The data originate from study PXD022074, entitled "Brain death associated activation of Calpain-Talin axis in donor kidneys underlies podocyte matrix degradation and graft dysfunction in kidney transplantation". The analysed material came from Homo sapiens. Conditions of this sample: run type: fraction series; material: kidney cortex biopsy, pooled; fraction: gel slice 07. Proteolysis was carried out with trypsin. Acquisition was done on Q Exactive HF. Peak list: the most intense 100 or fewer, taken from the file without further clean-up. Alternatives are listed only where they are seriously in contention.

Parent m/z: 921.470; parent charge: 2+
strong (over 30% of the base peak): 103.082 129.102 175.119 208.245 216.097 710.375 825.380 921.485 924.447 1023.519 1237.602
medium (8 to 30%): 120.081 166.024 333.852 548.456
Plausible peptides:
1) NTFNKDVVVDLVC(cam)YR	0.90
Modified residues: carbamidomethylation on C13
Elemental formula: C81H128N22O25S
Theoretical neutral mass: 1840.9142 Da
Explained intensity: 65%
Cleavages seen: 7 of 14
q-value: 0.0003
Organism: Homo sapiens
Matched peaks:
120.081 → imm(F)
175.119 → y1
216.097 → b2
710.375 → y5
825.380 → y6
924.447 → y7
1023.519 → y8
1237.602 → y10